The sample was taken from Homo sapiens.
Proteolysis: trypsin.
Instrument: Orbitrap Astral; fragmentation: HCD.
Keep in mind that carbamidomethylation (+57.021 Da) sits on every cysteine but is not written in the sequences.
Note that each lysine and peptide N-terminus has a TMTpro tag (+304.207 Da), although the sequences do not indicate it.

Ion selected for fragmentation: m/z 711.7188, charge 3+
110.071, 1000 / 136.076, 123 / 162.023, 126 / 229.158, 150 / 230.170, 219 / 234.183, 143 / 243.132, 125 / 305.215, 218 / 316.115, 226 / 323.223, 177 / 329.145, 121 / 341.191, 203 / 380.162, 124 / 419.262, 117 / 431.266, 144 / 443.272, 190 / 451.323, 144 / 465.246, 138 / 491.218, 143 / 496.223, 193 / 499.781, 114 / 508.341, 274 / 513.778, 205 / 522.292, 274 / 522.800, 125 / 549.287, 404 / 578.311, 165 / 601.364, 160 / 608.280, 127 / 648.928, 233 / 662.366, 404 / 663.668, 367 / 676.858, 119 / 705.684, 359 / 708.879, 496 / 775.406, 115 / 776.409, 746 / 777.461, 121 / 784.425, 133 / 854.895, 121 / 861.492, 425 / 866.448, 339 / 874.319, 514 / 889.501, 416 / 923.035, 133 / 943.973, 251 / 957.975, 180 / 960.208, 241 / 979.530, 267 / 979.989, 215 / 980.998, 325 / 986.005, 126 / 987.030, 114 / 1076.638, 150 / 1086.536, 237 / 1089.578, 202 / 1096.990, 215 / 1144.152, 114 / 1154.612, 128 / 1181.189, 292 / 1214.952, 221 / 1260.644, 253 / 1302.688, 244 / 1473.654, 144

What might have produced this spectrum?
DEINLHQLNDEGK
Est. probability: 99%
Could also be: nothing close

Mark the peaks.
451.323 is y1+ | 508.341 is y2+ | 866.448 is y5+ | 979.530 is y6+ | 549.287 is b2+ | 662.366 is b3+ | 776.409 is b4+ | 889.501 is b5+ | 513.778 is b6++ | 1154.612 is b7+ | 1089.578 is y7-H2O+ | 784.425 is y11-NH3++ | 110.071 is imm H | 305.215 is whole tag

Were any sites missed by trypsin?
There are none.